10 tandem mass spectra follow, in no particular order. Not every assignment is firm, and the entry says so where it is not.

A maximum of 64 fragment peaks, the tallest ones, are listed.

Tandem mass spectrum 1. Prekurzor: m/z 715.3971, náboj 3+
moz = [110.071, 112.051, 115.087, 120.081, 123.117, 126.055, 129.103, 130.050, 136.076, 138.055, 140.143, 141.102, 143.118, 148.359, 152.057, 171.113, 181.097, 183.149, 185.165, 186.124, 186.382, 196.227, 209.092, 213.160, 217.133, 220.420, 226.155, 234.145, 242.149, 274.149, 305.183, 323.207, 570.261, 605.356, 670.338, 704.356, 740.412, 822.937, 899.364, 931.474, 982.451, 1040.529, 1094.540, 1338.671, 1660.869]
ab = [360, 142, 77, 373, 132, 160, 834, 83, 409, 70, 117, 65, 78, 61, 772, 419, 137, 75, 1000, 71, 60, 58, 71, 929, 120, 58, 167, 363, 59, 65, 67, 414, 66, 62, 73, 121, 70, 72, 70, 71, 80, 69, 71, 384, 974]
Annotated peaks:
immonium F 120.081
y1-H2O+ 129.103
immonium Y 136.076
internal VA-CO 143.118
internal VA 171.113
a2+ 185.165
b2+ 213.160
internal PK 226.155
y2+ 234.145
y3+ 305.183
internal PPK 323.207
y7+ 704.356
y9+ 931.474
y10+ 1094.540
y12+ 1338.671
y15+ 1660.869
ID: LVVATPPKPFYNIEGNVASK [probable]
Mods: none | Calculated mass: 2143.1677 Da | Precursor mass error: +0.8 ppm | Bond coverage: 8 of 19 | Protein: monoamine oxidase (A0A913YG98)

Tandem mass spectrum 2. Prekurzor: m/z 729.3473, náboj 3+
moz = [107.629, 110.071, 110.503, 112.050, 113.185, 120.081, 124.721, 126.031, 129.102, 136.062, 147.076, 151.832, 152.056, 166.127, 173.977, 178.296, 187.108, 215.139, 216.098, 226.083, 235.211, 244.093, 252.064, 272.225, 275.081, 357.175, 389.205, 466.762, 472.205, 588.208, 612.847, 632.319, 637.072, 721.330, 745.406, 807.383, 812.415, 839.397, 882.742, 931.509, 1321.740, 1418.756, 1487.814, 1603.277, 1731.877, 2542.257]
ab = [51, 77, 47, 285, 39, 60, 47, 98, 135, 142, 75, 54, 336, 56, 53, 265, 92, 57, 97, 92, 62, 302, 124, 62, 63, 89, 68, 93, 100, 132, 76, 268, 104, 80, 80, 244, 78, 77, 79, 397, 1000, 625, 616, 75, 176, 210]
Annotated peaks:
immonium H 110.071
a2+ 216.098
b2-H2O+ 226.083
b2+ 244.093
b3+ 357.175
b4+ 472.205
y11++ 612.847
y8+ 931.509
y12+ 1321.740
y14-H3PO4+ 1487.814
y16-H3PO4+ 1731.877
ID: NELDEPS[+79.9663]PPPVPHQTPVPR [probable]
Mods: phosphorylation on S7 | Calculated mass: 2185.0205 Da | Precursor mass error: -0.2 ppm | Bond coverage: 6 of 18

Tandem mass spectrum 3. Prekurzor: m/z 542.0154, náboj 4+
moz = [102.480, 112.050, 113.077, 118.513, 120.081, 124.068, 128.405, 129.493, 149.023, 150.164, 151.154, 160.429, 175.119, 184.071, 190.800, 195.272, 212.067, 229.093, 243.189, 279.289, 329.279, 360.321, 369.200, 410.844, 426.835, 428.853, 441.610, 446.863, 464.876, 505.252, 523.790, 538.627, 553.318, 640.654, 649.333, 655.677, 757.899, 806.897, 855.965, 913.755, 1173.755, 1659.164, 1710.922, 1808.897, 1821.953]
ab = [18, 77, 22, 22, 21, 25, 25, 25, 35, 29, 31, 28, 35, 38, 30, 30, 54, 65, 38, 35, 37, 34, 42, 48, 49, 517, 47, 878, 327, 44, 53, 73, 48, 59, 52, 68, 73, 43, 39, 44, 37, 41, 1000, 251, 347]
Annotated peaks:
y1+ 175.119
b2-NH3+ 212.067
b2+ 229.093
y3+ 369.200
y5+ 553.318
b6-NH3+ 649.333
y13-H3PO4++ 757.899
y13++ 806.897
y15-H3PO4++ 855.965
y15-H3PO4+ 1710.922
y15+ 1808.897
ID: NNQPVLRPPS[+79.9663]YHEAIGHR [probable]
Mods: phosphorylation on S10 | Calculated mass: 2164.0327 Da | Precursor mass error: -0.1 ppm | Bond coverage: 6 of 17 | Protein: PDZ domain-containing protein (A0A913XUW2)

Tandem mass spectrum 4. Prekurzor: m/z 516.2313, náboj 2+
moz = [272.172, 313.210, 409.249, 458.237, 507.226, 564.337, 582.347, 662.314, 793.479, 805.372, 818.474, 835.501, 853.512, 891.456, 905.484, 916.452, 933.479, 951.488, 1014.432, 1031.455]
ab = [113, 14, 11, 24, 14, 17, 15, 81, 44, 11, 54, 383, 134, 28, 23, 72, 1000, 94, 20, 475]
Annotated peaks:
y2+ 272.172
b2+ 313.210
p-H2O++ 507.226
b5-H3PO4+ 662.314
p+ 1031.455
ID: RRS[+79.9663]LS[+79.9663]PR [uncertain]; RRS[+79.9663]IS[+79.9663]PR [uncertain]

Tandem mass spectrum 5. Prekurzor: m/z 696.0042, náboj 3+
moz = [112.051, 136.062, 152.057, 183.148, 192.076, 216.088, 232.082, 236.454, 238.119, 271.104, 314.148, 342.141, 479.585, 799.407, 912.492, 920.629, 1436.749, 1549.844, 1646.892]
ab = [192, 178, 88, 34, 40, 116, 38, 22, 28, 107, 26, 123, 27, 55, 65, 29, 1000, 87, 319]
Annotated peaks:
b3-H3PO4+ 271.104
b4-H3PO4+ 342.141
y7+ 799.407
y8+ 912.492
y14+ 1436.749
y15+ 1549.844
y16+ 1646.892
ID: S[+79.9663]NSAPLPEGAGIIGSHIETR [uncertain]; SNS[+79.9663]APLPEGAGIIGSHIETR [outside chance]
Protein: Centrosome and spindle pole-associated protein 1 C-terminal domain-containing protein (A0A913XYY3)

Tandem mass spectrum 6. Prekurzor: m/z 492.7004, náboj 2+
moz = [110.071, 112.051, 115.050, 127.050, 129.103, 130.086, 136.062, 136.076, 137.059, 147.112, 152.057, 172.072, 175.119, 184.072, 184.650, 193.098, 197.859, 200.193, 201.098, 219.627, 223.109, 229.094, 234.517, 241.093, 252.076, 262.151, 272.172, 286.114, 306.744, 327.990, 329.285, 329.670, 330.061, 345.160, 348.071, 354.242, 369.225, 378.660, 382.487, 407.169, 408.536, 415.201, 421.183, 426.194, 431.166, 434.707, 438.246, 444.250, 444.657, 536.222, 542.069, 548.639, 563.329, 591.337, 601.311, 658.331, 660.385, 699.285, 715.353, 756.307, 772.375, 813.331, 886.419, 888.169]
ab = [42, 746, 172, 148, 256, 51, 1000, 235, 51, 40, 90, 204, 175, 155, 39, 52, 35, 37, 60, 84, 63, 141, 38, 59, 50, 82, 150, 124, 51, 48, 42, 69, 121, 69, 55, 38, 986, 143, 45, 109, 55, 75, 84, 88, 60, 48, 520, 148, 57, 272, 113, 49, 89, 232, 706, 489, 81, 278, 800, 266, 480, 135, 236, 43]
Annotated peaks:
b2+ 115.050
immonium Y 136.076
b3+ 172.072
y1+ 175.119
a4+ 201.098
b4+ 229.094
y2+ 272.172
b5+ 286.114
y6-H3PO4++ 329.670
y3+ 369.225
y6++ 378.660
y7++ 407.169
y9-H3PO4++ 415.201
b6-H2O+ 431.166
y4-H3PO4+ 438.246
y4+ 536.222
y5-H3PO4+ 601.311
y6-H3PO4+ 658.331
y5+ 699.285
y7-H3PO4+ 715.353
y6+ 756.307
y8-H3PO4+ 772.375
y7+ 813.331
ID: GGGGGYS[+79.9663]PPR [secure]
Mods: phosphorylation on S7 | Calculated mass: 983.3862 Da | Precursor mass error: +0.0 ppm | Bond coverage: 8 of 9

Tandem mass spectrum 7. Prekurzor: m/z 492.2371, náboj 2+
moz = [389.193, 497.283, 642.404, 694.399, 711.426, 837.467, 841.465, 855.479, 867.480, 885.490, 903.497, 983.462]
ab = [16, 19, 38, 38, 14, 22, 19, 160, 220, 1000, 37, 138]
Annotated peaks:
y5+ 642.404
y6-H3PO4+ 711.426
p+ 983.462
ID: SSS[+79.9663]LRTPR [uncertain]; S[+79.9663]SSLRTPR [outside chance]; SS[+79.9663]SLRTPR [outside chance]; SSSLRT[+79.9663]PR [outside chance]

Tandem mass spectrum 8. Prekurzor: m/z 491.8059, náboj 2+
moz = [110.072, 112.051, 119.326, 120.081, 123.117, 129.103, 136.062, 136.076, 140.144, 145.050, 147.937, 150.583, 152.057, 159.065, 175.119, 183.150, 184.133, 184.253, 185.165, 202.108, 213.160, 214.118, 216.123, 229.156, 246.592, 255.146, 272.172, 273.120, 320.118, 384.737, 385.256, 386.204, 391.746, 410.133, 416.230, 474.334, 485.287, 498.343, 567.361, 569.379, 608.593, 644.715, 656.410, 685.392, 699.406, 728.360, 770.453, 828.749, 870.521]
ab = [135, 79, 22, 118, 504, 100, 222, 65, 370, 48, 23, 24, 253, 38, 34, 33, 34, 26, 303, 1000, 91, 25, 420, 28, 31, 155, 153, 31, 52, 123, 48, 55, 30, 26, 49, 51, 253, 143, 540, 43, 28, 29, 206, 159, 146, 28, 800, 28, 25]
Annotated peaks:
y1+ 175.119
a2+ 185.165
b2+ 213.160
y2-NH3+ 255.146
y2+ 272.172
internal NSA 273.120
y3+ 385.256
internal NSAL 386.204
y4+ 498.343
y5+ 569.379
y6+ 656.410
y7+ 770.453
ID: IVNSALLPR [secure]
Mods: none | Calculated mass: 981.5971 Da | Precursor mass error: +0.1 ppm | Bond coverage: 7 of 8

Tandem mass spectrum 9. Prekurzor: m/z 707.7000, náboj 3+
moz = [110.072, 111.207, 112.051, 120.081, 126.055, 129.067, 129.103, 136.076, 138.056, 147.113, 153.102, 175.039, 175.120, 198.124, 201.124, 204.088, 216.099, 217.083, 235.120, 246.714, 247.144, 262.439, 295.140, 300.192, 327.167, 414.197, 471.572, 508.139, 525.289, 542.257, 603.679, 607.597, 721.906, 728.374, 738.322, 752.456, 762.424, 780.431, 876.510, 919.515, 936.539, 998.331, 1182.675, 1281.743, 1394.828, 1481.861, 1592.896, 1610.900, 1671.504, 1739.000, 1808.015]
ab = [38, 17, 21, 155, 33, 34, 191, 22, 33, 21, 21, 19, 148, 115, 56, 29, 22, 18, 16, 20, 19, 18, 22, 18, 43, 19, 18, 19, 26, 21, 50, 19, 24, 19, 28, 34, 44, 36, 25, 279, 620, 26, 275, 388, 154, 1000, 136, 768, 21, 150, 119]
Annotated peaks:
immonium F 120.081
y1+ 175.120
internal SI 201.124
b2+ 216.099
internal ES 217.083
internal VF 247.144
internal SIV 300.192
y4-NH3+ 525.289
b5-H3PO4+ 542.257
y6+ 752.456
y8-NH3+ 919.515
y8+ 936.539
y10+ 1182.675
y11+ 1281.743
y12+ 1394.828
y13+ 1481.861
y14-H2O+ 1592.896
y14+ 1610.900
y15+ 1739.000
y16-H3PO4+ 1808.015
ID: TNS[+79.9663]KESIVFVPSPLPNRR [favoured]; TNSKES[+79.9663]IVFVPSPLPNRR [outside chance]
Protein: Uncharacterized protein (A0A913YDN1)

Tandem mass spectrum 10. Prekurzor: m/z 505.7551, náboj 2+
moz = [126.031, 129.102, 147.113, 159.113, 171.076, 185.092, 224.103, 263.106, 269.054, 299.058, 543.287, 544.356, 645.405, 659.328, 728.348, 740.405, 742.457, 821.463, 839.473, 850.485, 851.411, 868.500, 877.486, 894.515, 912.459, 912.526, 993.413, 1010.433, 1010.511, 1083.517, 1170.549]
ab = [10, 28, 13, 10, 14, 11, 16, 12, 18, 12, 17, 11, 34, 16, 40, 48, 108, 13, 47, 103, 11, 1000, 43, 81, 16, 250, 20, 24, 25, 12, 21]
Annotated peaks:
y1-H2O+ 129.102
y1+ 147.113
b2-H3PO4+ 171.076
b2+ 269.054
y4+ 544.356
y5+ 645.405
y6+ 742.457
ID: TS[+79.9663]PTQLRK [uncertain]; T[+79.9663]SPTQLRK [outside chance]
Protein: SH3 domain-containing protein (A0A913WQF3)

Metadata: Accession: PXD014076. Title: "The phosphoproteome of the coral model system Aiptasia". Sample species: Exaiptasia diaphana. The digest was prepared with trypsin. Note that fragments of known charge are reported as if singly charged.